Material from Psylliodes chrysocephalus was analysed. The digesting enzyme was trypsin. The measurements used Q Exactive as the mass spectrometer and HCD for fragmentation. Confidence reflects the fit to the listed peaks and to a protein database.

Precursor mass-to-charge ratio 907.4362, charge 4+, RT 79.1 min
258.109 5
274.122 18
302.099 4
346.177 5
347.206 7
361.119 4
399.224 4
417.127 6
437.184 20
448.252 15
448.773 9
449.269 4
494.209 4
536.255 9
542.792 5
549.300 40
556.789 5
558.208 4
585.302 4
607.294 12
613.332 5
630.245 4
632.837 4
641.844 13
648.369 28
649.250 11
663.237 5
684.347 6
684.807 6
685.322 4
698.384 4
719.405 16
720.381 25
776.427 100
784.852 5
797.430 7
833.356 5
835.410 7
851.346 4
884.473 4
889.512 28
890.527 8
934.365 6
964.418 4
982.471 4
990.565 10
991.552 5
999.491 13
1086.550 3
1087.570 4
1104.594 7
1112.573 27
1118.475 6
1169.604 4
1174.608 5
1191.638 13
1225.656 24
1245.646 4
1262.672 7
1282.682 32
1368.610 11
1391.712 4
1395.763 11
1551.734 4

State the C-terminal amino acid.
The residue is arginine (R).

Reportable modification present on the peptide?
Yes, it carries carbamidomethylation on C21.

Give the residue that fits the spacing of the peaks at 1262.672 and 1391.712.
Taking the difference yields 129.040, in agreement with glutamate (E), residue mass 129.043.

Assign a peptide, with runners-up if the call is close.
GGTAFLHISDLLGIDEGDYTC(+57.02)EASNTLGAVTTTAR
Reliability: 99%

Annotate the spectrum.
y3 +TAR = 347.206, y4 +T = 448.252, y5 +T = 549.300, y6 +V = 648.369, y7 +A = 719.405, y8 +G = 776.427, y9 +L = 889.512, y10 +T = 990.565, y11 +N = 1104.594, y12 +S = 1191.638, y13 +A = 1262.672, y14 +E = 1391.712, y15 +C(+57.02) = 1551.734, b7 = 684.347, b8 +I = 797.430, b8^2 = 399.224, b9 +S = 884.473, b10 +D = 999.491, b11 +L = 1112.573, b11^2 = 556.789, b12 +L = 1225.656, b12^2 = 613.332, b13 +G = 1282.682, b13^2 = 641.844, b14 +I = 1395.763, b14^2 = 698.384, y11-NH3 = 1087.570, y12-NH3 = 1174.608, y13-NH3 = 1245.646, b13-H2O^2 = 632.837, internal DEG = 302.099, internal C(+57.02)EA = 361.119, internal DEGD = 417.127

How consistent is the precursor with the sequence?
Compared with the calculated m/z (907.4374), the error amounts to -1.4 ppm.

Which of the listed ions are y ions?
y3, y4, y5, y6, y7, y8, y9, y10, y11, y12, y13, y14 and y15.